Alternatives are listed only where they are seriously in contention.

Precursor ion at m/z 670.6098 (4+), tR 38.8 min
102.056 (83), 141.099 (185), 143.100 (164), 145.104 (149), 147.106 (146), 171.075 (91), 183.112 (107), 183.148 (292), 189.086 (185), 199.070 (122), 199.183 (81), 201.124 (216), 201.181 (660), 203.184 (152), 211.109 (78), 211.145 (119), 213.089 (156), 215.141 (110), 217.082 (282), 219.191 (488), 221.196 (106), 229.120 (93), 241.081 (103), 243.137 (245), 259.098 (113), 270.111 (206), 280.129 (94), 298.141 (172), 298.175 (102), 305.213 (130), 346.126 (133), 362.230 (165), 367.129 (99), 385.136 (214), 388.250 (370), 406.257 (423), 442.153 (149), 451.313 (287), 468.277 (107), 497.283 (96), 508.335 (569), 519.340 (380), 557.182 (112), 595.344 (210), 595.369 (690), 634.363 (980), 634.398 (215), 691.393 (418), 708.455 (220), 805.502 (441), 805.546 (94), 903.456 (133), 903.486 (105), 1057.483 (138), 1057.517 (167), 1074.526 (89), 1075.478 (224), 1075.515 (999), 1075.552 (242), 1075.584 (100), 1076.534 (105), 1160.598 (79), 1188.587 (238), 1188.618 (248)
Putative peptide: [iTRAQ8plex]-TLDGPDGDLLEVSEEPLSGK[iTRAQ8plex]
Chance of being right: 0.99
Close rivals: none found
Explained intensity: 49% | Backbone bonds with an ion: 12 of 19 | Protein: Raftlin, lipid raft linker 1 (RFTN1, A0ABI7YLI6) | Position in protein: 272-291 | Neutral mass: 2678.410 Da | Order taken from the database: P5-D6, G7-D8, L10-E15
Fragment assignments: 451.313: y1+, 508.335: y2+, 595.369: y3+, 708.455: y4+, 805.502: y5+, 406.257: b1+, 519.340: b2+, 634.363: b3+, 691.393: b4+, 903.486: b6+, 1075.515: b8+, 1188.618: b9+, 1057.517: b8-H2O+, 1160.598: a9+, 189.086: internal SE-CO, 199.070: internal SE-H2O, 217.082: internal SE, 298.175: internal PLS, 385.136: internal DGPD, 305.213: tag ion

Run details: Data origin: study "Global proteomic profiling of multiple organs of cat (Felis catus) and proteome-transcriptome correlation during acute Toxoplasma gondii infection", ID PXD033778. The biological material was derived from Felis catus. Sample conditions: time: 7 days post-infection. Enzymatic digestion was performed using trypsin. Mass spectrometer used: TripleTOF 5600.